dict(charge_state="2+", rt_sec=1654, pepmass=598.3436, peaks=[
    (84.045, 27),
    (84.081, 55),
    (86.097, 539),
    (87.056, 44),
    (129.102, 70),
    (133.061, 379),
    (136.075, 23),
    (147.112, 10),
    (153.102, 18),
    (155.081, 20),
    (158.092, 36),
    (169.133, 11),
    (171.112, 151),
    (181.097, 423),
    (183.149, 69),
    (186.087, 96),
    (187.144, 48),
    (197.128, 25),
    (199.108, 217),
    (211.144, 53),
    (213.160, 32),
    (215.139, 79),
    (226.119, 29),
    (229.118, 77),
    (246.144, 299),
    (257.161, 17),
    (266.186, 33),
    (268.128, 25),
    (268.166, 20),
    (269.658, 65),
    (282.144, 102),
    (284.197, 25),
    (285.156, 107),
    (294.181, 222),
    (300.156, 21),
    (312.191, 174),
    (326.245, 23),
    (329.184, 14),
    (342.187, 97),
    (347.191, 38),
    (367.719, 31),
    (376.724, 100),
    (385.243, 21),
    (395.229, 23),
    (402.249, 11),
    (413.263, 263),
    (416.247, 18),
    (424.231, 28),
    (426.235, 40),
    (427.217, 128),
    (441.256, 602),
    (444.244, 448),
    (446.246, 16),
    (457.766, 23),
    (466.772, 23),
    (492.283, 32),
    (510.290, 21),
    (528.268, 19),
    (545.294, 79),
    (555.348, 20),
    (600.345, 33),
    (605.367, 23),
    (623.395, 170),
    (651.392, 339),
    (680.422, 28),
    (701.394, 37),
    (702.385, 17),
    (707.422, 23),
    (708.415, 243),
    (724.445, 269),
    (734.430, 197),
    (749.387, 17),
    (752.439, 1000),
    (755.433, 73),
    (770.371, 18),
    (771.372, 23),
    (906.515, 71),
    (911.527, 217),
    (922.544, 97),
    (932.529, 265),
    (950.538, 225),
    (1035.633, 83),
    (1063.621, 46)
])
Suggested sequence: RNAVPITPTLN 99%
Mods: none; Theoretical neutral mass: 1194.6721 Da; Precursor mass error: +0.5 ppm; Share of listed intensity explained: 86%; Bond coverage: 8 of 10; Protein match: Alpha-S2-casein (CSN1S2, P02663); Protein's organism: Bos taurus; Measured neutral mass: 1194.673 Da; Cleavage: one end was not made by the enzyme; Residues whose order the peaks leave open: R1-A3
Assigned peaks: 86.097 (Imm-L/I), 87.056 (Imm-N), 133.061 (y1), 158.092 (NA-28 internal), 169.133 (VP-28 internal), 171.112 (AV internal), 181.097 (TP-18 internal), 183.149 (PI-28 internal), 186.087 (NA internal), 187.144 (IT-28 internal), 197.128 (VP internal), 199.108 (TP internal), 211.144 (PI internal), 215.139 (IT internal), 229.118 (y2-17), 246.144 (y2), 268.166 (AVP internal), 269.658 (b5(2+)), 282.144 (TPT-18 internal), 285.156 (NAV internal), 294.181 (PIT-18 internal), 300.156 (TPT internal), 312.191 (PIT internal), 329.184 (y3-18), 342.187 (b3), 347.191 (y3), 367.719 (b7-18(2+)), 376.724 (b7(2+)), 413.263 (a4), 416.247 (b8-18(2+)), 424.231 (b4-17), 426.235 (y4-18), 427.217 (y4-17), 441.256 (b4), 444.244 (y4), 466.772 (b9-18(2+)), 510.290 (PITPT internal), 528.268 (y5-17), 545.294 (y5), 623.395 (a6), 651.392 (b6), 724.445 (a7), 734.430 (b7-18), 752.439 (b7), 755.433 (y7), 922.544 (a9), 932.529 (b9-18), 950.538 (b9), 1035.633 (a10), 1063.621 (b10)

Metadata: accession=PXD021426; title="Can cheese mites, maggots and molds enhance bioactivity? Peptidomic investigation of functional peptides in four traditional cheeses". Species in the dataset: Bos taurus and Ovis aries. Conditions of this sample: material: cheese; extract: water extract, Folch upper phase, C18 SPE peptides. Protein cleavage by trypsin. The experiment used Q Exactive as its mass spectrometer.